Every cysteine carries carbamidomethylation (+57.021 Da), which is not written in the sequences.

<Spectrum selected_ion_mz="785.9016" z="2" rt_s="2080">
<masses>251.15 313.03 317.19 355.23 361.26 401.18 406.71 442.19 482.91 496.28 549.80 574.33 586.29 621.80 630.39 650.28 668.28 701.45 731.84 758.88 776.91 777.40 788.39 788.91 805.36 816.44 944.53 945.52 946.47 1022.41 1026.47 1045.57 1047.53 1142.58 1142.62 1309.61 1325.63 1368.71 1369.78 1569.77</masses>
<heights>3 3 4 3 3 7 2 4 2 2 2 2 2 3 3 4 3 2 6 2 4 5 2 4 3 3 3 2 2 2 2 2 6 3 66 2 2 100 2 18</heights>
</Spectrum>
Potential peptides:
1. AMPEPTGADAISLAAR 0.90
Modified residues: none
Formula: C66H111N19O23S
Explained intensity: 62%
Species: Brucella abortus
Measured neutral mass: 1569.789 Da
Order taken from the database: A1-M2, P3-E4, G7-A10, I11-L13, A15-R16
Fragment assignments:
y(3): 317.19
y(6): 630.39
precursor-NH3++: 777.40
y(10): 944.53
y(11): 1045.57
y(12): 1142.62
b(14): 1325.63
y(14): 1368.71

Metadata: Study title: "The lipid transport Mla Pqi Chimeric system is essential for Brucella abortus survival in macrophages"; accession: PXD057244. Species sampled: Brucella abortus. Conditions of this sample: material: cell lysate; extract: Strep-tag affinity pull-down of MpcA (MagStrep XT beads). Digested with trypsin. Measured on timsTOF Pro.